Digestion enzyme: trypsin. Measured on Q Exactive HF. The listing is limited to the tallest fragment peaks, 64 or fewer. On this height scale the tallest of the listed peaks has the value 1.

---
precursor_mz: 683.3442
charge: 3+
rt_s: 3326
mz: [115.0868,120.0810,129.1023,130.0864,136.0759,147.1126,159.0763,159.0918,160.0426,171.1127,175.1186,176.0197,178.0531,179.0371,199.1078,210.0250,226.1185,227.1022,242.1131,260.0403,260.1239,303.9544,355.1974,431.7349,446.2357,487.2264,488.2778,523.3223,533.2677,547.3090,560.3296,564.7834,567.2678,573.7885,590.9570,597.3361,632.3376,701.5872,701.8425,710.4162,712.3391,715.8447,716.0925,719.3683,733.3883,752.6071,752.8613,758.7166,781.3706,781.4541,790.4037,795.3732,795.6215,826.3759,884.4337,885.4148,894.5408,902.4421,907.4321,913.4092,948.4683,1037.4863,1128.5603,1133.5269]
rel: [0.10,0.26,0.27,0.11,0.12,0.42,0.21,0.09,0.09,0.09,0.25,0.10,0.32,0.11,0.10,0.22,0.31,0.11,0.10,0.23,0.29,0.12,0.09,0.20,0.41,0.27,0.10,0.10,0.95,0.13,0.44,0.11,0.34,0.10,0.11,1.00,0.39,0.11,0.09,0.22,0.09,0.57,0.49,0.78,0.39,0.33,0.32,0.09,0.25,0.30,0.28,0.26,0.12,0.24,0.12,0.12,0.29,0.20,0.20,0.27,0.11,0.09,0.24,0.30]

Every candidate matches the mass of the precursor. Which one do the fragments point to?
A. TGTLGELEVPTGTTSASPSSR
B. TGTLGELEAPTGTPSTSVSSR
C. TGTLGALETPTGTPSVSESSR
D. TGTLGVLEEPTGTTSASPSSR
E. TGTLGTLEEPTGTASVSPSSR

E. Number of matched b and y ions: 5 for A, 3 for B, 3 for C, 5 for D and 11 for E.

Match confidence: confident
Annotated peaks:
* 175.1186 = y1 +R
* 446.2357 = y4 +PSS
* 533.2677 = y5 +S
* 632.3376 = y6 +V
* 719.3683 = y7 +S
* 790.4037 = y8 +A
* 948.4683 = y10 +GT
* 573.7885 = y12²⁺ +PT
* 159.0763 = b2 +TG
* 260.1239 = b3 +T
* 902.4421 = b9
* 1128.5603 = y12-H2O
* 564.7834 = y12-H2O²⁺
* 242.1131 = b3-H2O
* 355.1974 = b4-H2O
* 884.4337 = b9-H2O
Likely co-fragmented peptide: ASSPQLALPGPQAK (2+), giving y1 147.1126, y6 597.3361, y7 710.4162, y8 781.4541, y9 894.5408